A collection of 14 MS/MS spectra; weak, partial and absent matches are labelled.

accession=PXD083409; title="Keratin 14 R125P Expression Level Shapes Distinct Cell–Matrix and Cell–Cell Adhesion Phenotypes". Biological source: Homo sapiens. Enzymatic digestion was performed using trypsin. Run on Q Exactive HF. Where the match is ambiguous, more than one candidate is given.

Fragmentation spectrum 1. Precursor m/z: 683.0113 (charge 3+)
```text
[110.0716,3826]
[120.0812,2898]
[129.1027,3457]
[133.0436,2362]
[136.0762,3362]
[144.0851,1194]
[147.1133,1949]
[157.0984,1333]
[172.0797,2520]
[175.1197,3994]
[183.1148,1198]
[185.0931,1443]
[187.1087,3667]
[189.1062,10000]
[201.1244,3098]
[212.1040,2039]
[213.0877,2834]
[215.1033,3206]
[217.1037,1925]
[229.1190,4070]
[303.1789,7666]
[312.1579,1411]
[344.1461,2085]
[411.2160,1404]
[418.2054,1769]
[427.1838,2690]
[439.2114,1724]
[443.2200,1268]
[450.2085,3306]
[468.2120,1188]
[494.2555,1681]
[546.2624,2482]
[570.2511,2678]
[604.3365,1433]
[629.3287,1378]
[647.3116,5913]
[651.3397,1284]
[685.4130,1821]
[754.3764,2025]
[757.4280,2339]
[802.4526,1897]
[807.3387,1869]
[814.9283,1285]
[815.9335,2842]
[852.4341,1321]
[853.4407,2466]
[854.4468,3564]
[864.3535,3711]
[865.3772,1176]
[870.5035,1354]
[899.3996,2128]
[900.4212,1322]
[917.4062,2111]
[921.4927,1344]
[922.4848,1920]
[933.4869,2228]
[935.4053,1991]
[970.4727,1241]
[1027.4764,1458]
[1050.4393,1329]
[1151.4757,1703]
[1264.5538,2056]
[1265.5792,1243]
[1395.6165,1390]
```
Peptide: VDIDVPDVDVQGPDWHLK
Reliability: 30%
Observed mass: 2046.012 Da
Explained peaks:
110.0716	immonium H
129.1027	y1-H2O
147.1133	y1
187.1087	a2
215.1033	b2
418.2054	y7-NH3^2
443.2200	b4
754.3764	b7
852.4341	y7
853.4407	b8

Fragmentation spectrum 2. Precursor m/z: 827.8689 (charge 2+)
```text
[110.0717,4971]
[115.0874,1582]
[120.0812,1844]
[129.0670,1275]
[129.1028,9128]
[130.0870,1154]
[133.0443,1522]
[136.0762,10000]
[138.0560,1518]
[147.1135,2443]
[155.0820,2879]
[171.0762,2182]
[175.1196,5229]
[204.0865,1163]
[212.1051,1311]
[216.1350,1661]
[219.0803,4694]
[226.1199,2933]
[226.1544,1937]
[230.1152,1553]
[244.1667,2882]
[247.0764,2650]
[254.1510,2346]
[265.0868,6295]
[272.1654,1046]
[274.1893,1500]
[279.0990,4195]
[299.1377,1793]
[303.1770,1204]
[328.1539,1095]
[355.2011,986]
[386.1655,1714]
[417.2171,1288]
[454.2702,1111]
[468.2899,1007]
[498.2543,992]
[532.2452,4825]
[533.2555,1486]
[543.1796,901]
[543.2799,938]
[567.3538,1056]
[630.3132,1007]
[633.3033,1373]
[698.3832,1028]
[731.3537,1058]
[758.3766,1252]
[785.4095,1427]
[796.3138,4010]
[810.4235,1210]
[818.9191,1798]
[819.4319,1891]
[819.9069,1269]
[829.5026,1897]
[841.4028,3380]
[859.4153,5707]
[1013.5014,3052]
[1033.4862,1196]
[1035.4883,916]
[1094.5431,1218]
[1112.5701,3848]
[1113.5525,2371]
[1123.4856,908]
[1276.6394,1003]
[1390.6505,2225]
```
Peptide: GATSSKPETPGVYDMD
Reliability: 90%
Modifications: none; Chemical formula: C69H107N17O28S; Bond coverage: 8 of 15; Source protein: Laminin subunit alpha-3 (LAMA3, Q16787); Observed mass: 1653.723 Da
Explained peaks:
129.0670	b2
136.0762	immonium Y
212.1051	b3-H2O
230.1152	b3
247.0764	y2-H2O
254.1510	PGV internal
265.0868	y2
299.1377	b4-H2O
328.1539	PET internal
355.2011	KPE internal
386.1655	b5-H2O
417.2171	PGVY internal
498.2543	b11-H2O^2
532.2452	PGVYD internal
543.1796	y4
758.3766	b8
796.3138	y7
841.4028	b9-H2O
859.4153	b9
1013.5014	b11
1094.5431	b12-H2O
1112.5701	b12
1123.4856	y10
1390.6505	b14

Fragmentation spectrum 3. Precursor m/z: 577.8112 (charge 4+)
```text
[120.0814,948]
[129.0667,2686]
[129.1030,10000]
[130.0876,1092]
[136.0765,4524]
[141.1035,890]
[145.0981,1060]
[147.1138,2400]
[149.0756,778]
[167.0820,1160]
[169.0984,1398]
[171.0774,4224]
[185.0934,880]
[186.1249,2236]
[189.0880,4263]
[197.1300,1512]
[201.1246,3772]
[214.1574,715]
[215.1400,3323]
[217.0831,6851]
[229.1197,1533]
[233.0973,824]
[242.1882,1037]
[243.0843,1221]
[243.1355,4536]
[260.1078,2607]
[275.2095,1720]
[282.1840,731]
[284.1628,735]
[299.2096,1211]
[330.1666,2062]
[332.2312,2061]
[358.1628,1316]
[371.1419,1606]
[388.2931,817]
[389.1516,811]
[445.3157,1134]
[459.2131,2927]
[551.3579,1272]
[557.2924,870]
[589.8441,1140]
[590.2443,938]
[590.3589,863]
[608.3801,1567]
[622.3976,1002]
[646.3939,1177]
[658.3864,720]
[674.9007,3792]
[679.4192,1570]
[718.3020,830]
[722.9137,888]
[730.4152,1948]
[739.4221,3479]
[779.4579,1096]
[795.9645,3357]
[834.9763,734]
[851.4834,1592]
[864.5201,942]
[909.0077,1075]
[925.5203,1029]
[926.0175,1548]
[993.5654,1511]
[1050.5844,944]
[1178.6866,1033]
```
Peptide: TDLEMQIEGLK(cam)EELAYLKK
Reliability: 60%
Other contenders: TDLEMQIEGLKEELAYLK(cam)K, probability 10%
Positional isomers that this scan does not fully resolve.
Observed mass: 2307.216 Da
Explained peaks for the leading candidate:
129.1030	y1-H2O
130.0876	y1-NH3
136.0765	immonium Y
147.1138	y1
189.0880	a2
201.1246	DL-CO internal
215.1400	LE-CO internal
217.0831	b2
229.1197	DL internal
242.1882	LK internal
243.1355	LE internal
260.1078	MQ internal
275.2095	y2
299.2096	LK(cam) internal
330.1666	b3
358.1628	DLE internal
371.1419	EMQ-H2O internal
388.2931	y3
389.1516	EMQ internal
459.2131	b4
551.3579	y4
557.2924	LK(cam)EE internal
589.8441	y9^2
590.2443	b5
622.3976	y5
646.3939	y10^2
674.9007	y11^2
718.3020	b6
730.4152	y12-H2O^2
739.4221	y12^2
795.9645	y13^2
851.4834	y14-NH3^2
864.5201	y7
925.5203	y15^2
926.0175	y15^2 13C
993.5654	y8
1178.6866	y9

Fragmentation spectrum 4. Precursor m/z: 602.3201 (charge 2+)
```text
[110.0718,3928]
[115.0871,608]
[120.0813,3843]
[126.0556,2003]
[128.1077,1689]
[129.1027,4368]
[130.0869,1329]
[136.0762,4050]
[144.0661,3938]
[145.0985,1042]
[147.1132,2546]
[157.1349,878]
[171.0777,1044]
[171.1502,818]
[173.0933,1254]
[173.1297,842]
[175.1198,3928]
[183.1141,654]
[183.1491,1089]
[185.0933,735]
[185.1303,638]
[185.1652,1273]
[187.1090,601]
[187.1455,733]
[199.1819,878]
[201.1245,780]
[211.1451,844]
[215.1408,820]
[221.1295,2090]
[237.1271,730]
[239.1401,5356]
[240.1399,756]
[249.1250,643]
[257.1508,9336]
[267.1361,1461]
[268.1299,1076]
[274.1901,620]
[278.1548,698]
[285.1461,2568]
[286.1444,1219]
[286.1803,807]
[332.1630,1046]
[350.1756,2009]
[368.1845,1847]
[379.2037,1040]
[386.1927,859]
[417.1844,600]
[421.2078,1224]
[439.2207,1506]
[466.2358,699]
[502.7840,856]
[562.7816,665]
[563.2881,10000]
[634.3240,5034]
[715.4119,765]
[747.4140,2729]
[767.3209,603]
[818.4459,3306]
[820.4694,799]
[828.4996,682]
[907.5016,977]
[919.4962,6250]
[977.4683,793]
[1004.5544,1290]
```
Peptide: (ac)-EITALAPSTMK
Reliability: 70%
Observed mass: 1202.626 Da
Explained peaks:
129.1027	y1-H2O
130.0869	y1-NH3
144.0661	a1
145.0985	TA-CO internal
147.1132	y1
157.1349	AL-CO internal
173.0933	TA internal
185.0933	PS internal
185.1303	AL internal
187.1455	IT-CO internal
215.1408	IT internal
257.1508	a2
267.1361	b2-H2O
278.1548	y2
285.1461	b2
368.1845	b3-H2O
379.2037	y3
386.1927	b3
417.1844	PSTM internal
439.2207	b4-H2O
466.2358	y4
563.2881	y5
634.3240	y6
747.4140	y7
818.4459	y8
919.4962	y9

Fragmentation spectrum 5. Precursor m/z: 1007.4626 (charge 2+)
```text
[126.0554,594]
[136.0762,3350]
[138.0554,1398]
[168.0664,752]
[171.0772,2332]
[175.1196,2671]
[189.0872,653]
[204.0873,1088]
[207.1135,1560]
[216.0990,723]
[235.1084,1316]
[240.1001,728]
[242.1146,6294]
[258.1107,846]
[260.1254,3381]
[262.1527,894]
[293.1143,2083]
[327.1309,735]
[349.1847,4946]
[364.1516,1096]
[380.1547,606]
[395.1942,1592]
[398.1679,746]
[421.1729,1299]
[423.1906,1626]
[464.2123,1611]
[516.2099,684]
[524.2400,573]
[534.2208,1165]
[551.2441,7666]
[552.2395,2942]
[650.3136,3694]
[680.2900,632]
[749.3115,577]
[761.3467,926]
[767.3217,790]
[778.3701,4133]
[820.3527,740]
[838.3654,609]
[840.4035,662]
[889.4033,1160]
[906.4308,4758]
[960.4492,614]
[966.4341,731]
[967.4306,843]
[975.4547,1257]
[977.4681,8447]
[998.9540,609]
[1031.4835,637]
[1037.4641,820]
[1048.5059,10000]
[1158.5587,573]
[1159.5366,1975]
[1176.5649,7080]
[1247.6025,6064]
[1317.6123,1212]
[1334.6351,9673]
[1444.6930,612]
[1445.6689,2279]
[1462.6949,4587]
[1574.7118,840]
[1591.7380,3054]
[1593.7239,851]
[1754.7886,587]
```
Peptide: STAYEQSAQAAQQVSDSSR
Reliability: 99%
Modifications: none; Chemical formula: C80H128N26O35; Bond coverage: 17 of 18; Source protein: Laminin subunit beta-3 (LAMB3, Q13751); Observed mass: 2012.911 Da
Explained peaks:
136.0762	immonium Y
171.0772	b2-H2O
175.1196	y1
189.0872	b2
207.1135	AY-CO internal
216.0990	QS internal
235.1084	AY internal
240.1001	EQ-H2O internal
242.1146	b3-H2O
258.1107	EQ internal
260.1254	b3
262.1527	y2
293.1143	YE internal
349.1847	y3
364.1516	AYE internal
395.1942	a4
421.1729	YEQ internal
423.1906	b4
464.2123	y4
534.2208	b5-H2O
551.2441	y5
650.3136	y6
680.2900	b6
749.3115	b7-H2O
761.3467	y7-NH3
767.3217	b7
778.3701	y7
820.3527	b8-H2O
838.3654	b8
889.4033	y8-NH3
906.4308	y8
960.4492	y9-NH3
977.4681	y9
998.9540	precursor-NH3^2
1031.4835	y10-NH3
1037.4641	b10
1048.5059	y10
1158.5587	y11-H2O
1159.5366	y11-NH3
1176.5649	y11
1247.6025	y12
1317.6123	y13-NH3
1334.6351	y13
1444.6930	y14-H2O
1445.6689	b14-H2O
1462.6949	y14
1574.7118	y15-NH3
1591.7380	y15
1754.7886	y16

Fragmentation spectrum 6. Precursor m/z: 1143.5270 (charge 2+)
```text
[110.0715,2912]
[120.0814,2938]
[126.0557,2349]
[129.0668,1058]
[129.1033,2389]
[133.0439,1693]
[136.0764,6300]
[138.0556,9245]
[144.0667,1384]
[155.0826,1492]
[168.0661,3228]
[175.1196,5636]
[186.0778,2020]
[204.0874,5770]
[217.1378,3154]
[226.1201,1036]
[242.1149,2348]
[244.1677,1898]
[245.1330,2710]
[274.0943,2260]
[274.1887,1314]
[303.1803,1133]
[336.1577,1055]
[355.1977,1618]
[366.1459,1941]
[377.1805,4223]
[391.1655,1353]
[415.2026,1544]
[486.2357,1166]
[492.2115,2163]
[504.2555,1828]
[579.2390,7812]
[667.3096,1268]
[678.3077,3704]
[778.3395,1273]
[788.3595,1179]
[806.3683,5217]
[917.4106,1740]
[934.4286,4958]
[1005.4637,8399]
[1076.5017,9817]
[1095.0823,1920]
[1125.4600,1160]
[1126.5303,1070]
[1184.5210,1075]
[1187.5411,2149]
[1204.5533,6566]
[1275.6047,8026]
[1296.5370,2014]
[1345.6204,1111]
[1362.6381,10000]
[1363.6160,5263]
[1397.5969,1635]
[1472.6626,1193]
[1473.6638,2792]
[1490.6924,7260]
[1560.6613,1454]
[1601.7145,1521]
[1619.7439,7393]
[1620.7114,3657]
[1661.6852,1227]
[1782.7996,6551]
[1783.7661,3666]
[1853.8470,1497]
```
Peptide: MLSTAYEQSAQAAQQVSDSS(fo)R
Reliability: 45%
Other contenders: MLSTAYEQSAQAAQQVSDS(fo)SR, probability 45%
Positional isomers that this scan does not fully resolve.
Source protein: Laminin subunit beta-3 (LAMB3, Q13751); Observed mass: 2285.039 Da
Explained peaks for the leading candidate:
136.0764	immonium Y
175.1196	y1
217.1378	a2
245.1330	b2
336.1577	TAY internal
377.1805	y3
415.2026	b4-H2O
486.2357	b5-H2O
492.2115	y4
504.2555	b5
579.2390	y5
667.3096	b6
678.3077	y6
778.3395	b7-H2O
788.3595	y7-H2O
806.3683	y7
917.4106	y8-NH3
934.4286	y8
1005.4637	y9
1076.5017	y10
1187.5411	y11-NH3
1204.5533	y11
1275.6047	y12
1345.6204	y13-NH3
1362.6381	y13
1472.6626	y14-H2O
1473.6638	y14-NH3
1490.6924	y14
1601.7145	y15-H2O
1619.7439	y15
1782.7996	y16
1853.8470	y17

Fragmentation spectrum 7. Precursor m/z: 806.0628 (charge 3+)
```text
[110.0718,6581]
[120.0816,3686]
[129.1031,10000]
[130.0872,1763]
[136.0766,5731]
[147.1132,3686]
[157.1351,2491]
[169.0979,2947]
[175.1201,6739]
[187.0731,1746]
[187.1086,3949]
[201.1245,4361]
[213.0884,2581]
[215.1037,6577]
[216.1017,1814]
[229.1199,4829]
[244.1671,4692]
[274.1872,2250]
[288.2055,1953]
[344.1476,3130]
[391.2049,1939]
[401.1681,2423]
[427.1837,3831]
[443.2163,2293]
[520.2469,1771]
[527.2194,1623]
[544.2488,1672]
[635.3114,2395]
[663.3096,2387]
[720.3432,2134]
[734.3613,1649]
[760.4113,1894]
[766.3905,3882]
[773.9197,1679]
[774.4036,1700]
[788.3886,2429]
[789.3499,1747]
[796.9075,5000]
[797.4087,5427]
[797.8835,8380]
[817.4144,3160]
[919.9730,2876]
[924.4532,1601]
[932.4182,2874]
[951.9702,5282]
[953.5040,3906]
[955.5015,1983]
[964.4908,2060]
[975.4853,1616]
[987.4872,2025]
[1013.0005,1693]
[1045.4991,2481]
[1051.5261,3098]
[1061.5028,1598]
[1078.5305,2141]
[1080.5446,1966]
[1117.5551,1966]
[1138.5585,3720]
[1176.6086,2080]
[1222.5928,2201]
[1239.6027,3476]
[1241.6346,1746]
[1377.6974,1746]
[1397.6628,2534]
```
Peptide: no reliable match
Observed mass: 2415.167 Da

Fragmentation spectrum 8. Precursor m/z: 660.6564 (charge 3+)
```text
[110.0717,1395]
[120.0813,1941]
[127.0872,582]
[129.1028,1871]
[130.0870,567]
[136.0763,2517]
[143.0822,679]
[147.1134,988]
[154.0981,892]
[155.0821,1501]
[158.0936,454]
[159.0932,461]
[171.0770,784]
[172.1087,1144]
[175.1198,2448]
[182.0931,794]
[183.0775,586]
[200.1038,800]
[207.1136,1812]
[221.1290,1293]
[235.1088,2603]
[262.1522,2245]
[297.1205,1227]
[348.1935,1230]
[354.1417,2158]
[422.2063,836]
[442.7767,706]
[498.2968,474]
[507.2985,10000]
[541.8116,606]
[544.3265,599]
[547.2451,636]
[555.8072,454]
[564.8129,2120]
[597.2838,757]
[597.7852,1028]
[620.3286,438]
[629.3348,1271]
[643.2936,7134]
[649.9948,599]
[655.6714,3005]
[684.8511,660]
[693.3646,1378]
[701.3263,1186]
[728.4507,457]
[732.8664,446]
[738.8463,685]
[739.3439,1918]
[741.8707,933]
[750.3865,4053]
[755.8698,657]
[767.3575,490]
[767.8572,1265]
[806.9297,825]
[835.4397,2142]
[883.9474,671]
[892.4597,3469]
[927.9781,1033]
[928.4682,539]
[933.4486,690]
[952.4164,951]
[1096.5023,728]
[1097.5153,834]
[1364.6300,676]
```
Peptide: SFIVGP(ox)P(ox)GPP(ox)GPQGPP(ox)GDSR
Reliability: 60%
Observed mass: 1978.947 Da
Explained peaks:
120.0813	immonium F
158.0936	y1-NH3
175.1198	y1
207.1136	a2
235.1088	b2
262.1522	y2
348.1935	b3
547.2451	y5
597.2838	y12^2
597.7852	y12^2 13C
701.3263	y7
738.8463	y15^2
767.3575	y16^2
1096.5023	y11
1097.5153	y11 13C

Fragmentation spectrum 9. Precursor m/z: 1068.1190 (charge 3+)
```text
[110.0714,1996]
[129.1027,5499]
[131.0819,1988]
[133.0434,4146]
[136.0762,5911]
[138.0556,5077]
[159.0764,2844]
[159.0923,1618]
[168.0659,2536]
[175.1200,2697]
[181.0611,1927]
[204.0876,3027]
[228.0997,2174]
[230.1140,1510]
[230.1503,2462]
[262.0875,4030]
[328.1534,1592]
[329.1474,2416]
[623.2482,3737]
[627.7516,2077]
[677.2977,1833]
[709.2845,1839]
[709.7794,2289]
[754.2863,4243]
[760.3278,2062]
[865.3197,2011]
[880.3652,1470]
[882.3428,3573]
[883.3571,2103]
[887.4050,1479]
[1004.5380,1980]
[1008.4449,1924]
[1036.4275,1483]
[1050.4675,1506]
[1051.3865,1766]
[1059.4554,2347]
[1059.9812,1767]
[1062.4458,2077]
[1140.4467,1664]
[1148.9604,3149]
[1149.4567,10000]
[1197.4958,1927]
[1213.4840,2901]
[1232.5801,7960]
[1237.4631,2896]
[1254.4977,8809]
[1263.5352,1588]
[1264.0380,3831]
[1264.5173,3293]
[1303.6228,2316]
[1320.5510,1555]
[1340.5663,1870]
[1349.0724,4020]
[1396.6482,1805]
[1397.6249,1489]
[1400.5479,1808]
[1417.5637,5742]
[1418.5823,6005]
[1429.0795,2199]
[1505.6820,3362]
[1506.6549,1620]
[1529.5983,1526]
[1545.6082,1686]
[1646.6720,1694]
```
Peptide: no peptide assigned
Observed mass: 3201.335 Da

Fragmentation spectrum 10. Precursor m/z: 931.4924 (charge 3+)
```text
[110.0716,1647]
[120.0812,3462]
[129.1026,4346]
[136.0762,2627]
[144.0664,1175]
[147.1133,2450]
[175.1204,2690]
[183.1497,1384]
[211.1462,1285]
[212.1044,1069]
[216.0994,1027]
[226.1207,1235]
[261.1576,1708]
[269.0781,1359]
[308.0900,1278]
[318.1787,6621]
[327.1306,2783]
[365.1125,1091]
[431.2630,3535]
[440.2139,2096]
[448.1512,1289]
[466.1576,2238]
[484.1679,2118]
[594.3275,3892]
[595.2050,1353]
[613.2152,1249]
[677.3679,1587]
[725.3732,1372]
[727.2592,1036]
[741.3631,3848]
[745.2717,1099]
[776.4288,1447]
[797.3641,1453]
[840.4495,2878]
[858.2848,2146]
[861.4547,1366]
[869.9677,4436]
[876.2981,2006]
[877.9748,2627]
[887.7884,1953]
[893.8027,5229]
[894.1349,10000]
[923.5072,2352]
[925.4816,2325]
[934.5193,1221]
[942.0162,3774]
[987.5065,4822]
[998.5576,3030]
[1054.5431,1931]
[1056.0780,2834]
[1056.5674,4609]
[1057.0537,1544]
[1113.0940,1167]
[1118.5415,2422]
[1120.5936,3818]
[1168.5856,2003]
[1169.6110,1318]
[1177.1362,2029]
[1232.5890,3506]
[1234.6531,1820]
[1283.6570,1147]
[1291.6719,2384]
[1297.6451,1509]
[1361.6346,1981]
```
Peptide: LPNDLEDLKGYTSLSLFLQRP(ox)NSR
Reliability: 30%
Observed mass: 2791.455 Da
Explained peaks:
120.0812	immonium F
136.0762	immonium Y
175.1204	y1
183.1497	a2
211.1462	b2
327.1306	PND internal
440.2139	b4
797.3641	b7
840.4495	y14-H2O^2
861.4547	y22^3
877.9748	y15^2
893.8027	y23^3
894.1349	y23^3 13C
925.4816	precursor-H2O^3
942.0162	y16^2
998.5576	y17^2
1056.0780	y18^2
1120.5936	y19^2
1177.1362	y20^2
1234.6531	y21^2
1291.6719	y22^2

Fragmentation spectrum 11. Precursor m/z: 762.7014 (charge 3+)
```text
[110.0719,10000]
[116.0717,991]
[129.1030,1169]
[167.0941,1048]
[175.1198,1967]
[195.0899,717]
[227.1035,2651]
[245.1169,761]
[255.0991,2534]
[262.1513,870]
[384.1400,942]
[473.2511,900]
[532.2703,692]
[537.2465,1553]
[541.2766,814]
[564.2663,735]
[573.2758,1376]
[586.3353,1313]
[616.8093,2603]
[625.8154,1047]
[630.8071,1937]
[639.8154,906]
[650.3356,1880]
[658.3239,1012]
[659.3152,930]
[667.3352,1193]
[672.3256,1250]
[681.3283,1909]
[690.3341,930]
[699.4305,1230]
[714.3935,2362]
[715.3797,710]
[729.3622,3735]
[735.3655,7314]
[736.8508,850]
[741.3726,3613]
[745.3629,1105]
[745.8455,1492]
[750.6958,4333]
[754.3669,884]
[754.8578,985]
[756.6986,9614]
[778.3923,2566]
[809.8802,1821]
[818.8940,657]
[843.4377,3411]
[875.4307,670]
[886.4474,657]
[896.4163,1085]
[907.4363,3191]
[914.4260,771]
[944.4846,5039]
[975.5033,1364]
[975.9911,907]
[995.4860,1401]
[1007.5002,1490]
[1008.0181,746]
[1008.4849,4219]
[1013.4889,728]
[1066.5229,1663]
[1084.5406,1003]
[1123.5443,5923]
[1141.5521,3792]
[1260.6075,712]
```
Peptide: (ac)-TEELNREVAGHTEQLQM(ox)SR
Reliability: 85%
Modifications: acetylation on the N-terminus and oxidation on M17; Chemical formula: C92H152N30O36S; Bond coverage: 13 of 18; Source protein: Keratin, type I cytoskeletal 19 (KRT19, P08727); Observed mass: 2285.082 Da
Explained peaks:
110.0719	immonium H
116.0717	a1
167.0941	GH-CO internal
175.1198	y1
195.0899	GH internal
245.1169	a2
255.0991	b2-H2O
262.1513	y2
384.1400	b3-H2O
473.2511	y4-CH4SO
537.2465	y4
541.2766	y9-CH4SO^2
564.2663	y9-H2O^2
573.2758	y9^2
586.3353	y5-CH4SO
630.8071	b11-H2O^2
639.8154	b11^2
650.3356	y5
681.3283	b12-H2O^2
690.3341	b12^2
714.3935	y6-CH4SO
741.3726	precursor-CH4SO^3
745.8455	b13-H2O^2
754.8578	b13^2
756.6986	precursor-H2O^3
778.3923	y6
809.8802	b14-H2O^2
818.8940	b14^2
843.4377	y7-CH4SO
875.4307	b15^2
886.4474	y15^2
896.4163	b7-H2O
907.4363	y7
914.4260	b7
944.4846	y8-CH4SO
975.5033	y17-CH4SO^2
995.4860	b8-H2O
1007.5002	y17^2
1008.4849	y8
1013.4889	b8
1066.5229	b9-H2O
1084.5406	b9
1123.5443	b10-H2O
1141.5521	b10
1260.6075	b11-H2O

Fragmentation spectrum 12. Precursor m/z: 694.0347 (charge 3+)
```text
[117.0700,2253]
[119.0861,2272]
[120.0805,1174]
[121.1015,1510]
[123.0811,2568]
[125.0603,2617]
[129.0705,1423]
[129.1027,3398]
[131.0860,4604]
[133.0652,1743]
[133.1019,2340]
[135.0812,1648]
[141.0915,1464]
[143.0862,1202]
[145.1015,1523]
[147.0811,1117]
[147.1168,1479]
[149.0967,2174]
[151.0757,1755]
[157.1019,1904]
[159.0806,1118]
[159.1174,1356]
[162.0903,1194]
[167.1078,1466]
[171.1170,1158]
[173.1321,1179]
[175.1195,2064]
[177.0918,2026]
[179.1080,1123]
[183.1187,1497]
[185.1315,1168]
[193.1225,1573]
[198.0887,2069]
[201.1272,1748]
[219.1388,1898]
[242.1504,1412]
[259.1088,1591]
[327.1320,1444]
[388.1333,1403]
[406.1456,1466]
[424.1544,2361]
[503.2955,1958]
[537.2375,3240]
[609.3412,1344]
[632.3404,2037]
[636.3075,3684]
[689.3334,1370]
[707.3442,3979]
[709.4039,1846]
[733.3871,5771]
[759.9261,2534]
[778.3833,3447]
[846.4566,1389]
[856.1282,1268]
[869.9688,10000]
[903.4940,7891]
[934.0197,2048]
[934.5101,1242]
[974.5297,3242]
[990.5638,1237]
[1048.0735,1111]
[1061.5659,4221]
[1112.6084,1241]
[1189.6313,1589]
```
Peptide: (ac)-FSM(ox)LVAAIQSAGLTETLNR
Reliability: 90%
Modifications: acetylation on the N-terminus and oxidation on M3; Chemical formula: C90H150N24O30S; Bond coverage: 13 of 18; Source protein: Transforming growth factor-beta-induced protein ig-h3 (TGFBI, Q15582); Observed mass: 2079.082 Da
Explained peaks:
120.0805	immonium F
162.0903	a1
175.1195	y1
242.1504	VAA internal
259.1088	b2-H2O
406.1456	b3-H2O
424.1544	b3
503.2955	y4
537.2375	b4
632.3404	y5
636.3075	b5
689.3334	b6-H2O
707.3442	b6
733.3871	y6
778.3833	b7
903.4940	y8
974.5297	y9
1061.5659	y10
1189.6313	y11

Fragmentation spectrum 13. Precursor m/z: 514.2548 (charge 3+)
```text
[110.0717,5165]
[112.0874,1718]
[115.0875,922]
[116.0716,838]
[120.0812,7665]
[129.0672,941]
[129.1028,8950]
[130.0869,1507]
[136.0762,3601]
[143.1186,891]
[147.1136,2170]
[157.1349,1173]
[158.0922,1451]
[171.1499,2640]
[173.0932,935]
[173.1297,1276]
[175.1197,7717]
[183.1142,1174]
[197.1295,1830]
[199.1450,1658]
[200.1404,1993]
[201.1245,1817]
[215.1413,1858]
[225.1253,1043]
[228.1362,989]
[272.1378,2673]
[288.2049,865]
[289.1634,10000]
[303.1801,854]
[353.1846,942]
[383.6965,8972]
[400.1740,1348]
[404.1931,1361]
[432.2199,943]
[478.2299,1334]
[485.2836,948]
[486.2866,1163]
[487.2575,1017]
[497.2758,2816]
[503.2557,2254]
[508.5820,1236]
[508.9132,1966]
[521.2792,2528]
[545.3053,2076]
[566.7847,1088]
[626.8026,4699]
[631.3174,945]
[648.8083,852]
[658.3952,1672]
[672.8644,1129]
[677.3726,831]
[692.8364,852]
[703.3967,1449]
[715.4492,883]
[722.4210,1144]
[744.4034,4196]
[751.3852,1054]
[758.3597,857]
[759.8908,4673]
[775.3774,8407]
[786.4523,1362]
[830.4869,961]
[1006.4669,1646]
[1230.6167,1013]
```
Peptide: NLREFDLQVDNR with a sodium ion in place of a proton (+21.982 Da); the site is not settled
Reliability: 90%
Source protein: Laminin subunit gamma-2 (LAMC2, Q13753); Observed mass: 1539.743 Da
Explained peaks:
112.0874	immonium R-NH3
120.0812	immonium F
158.0922	y1-NH3
175.1197	y1
200.1404	a2
228.1362	b2
272.1378	y2-NH3
289.1634	y2
404.1931	y3
478.2299	D(na)LQV internal
503.2557	y4
508.5820	precursor-NH3^3
508.9132	precursor-NH3^3 13C
626.8026	b10^2
631.3174	y5
648.8083	y10-NH3^2
744.4034	y6

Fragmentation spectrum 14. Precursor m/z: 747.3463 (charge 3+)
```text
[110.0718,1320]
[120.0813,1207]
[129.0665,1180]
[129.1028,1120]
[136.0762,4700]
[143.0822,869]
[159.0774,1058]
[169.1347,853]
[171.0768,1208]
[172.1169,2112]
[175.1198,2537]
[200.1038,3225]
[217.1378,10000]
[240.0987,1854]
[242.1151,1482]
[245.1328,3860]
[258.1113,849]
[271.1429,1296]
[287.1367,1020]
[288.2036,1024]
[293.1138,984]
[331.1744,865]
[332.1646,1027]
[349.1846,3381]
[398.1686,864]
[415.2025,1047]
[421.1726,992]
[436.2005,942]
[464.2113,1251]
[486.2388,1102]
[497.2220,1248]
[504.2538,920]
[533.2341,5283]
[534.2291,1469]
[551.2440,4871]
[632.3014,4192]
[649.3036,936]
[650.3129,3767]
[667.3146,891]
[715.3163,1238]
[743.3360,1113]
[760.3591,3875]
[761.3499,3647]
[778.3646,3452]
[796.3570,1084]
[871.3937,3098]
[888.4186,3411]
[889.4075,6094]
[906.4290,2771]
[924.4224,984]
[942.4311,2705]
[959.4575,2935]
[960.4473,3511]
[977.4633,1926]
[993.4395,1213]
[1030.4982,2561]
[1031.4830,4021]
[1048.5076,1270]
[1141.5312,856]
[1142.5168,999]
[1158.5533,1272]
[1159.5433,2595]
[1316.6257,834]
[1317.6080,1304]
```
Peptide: no reliable match
Observed mass: 2239.017 Da